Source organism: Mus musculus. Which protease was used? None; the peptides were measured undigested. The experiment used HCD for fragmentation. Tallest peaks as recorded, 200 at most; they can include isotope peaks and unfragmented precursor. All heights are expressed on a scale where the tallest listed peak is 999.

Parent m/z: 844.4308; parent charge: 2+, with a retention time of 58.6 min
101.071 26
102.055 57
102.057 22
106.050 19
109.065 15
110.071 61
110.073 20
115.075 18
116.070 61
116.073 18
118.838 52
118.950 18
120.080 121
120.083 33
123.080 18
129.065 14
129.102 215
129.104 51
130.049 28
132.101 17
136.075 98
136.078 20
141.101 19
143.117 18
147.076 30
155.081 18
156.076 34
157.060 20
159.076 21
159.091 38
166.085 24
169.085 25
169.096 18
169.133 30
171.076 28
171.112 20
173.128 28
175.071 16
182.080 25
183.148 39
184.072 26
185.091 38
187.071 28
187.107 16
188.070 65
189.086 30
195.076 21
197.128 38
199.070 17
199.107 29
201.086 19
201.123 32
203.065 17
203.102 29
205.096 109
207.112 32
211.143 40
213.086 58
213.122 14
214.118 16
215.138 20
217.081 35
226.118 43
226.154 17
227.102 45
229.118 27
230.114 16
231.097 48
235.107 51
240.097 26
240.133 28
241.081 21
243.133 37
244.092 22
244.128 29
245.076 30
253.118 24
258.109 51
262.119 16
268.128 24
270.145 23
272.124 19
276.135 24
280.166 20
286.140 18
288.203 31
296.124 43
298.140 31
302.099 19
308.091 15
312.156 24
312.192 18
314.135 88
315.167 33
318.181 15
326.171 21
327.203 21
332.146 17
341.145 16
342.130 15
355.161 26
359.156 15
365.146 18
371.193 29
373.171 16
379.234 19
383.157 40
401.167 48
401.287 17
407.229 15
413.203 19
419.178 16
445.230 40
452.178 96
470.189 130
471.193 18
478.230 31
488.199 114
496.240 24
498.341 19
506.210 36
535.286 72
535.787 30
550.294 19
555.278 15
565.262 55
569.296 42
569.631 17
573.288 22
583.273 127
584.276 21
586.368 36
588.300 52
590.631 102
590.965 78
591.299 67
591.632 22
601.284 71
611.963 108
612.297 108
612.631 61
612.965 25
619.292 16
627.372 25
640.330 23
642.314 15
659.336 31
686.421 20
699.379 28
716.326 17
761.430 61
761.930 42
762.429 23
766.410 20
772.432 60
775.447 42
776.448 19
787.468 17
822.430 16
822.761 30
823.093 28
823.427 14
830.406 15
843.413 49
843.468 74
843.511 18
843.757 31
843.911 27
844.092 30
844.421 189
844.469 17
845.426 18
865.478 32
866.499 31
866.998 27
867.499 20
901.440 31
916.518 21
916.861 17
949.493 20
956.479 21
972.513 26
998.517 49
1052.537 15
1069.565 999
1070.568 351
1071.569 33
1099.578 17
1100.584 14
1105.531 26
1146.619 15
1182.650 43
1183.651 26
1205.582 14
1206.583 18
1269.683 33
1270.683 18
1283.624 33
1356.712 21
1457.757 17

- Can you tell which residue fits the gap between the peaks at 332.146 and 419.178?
  The residue matching the gap of 87.032 is serine (S), residue mass 87.032.

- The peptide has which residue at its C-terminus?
  Leucine or isoleucine, i.e. L/I.

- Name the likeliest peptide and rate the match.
  ETTSSIPEAGEGQIRL
Conf.: very high

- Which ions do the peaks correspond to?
  y1 = 132.101, y2 = 288.203, y3 = 401.287, y5 = 586.368, y7 = 772.432, y9 = 972.513, y10 = 1069.565, y10 2+ = 535.286, y11 = 1182.650, y12 = 1269.683, y13 = 1356.712, y14 = 1457.757, b2 = 231.097, b3 = 332.146, b4 = 419.178, b5 = 506.210, b6 = 619.292, y10-NH3 = 1052.537, b2-H2O = 213.086, b3-H2O = 314.135, b4-H2O = 401.167, b5-H2O = 488.199, b6-H2O = 601.284, a1 = 102.055, a2 = 203.102, a6 = 591.299, int EAG-H2O = 240.097, int GEG = 244.092, int EAG = 258.109, int PEA = 298.140, int PEAG = 355.161, imm Q = 101.071, y10 2+ 13C = 535.787, y10 13C = 1070.568, y10 13C2 = 1071.569, y11 13C = 1183.651, y12 13C = 1270.683

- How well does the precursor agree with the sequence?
  That is an error of +2.7 ppm, since the calculated m/z is 844.4285.

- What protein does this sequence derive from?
  Iron-sulfur cluster assembly 2 homolog, mitochondrial (Isca2, Q9DCB8), residues 37 to 52.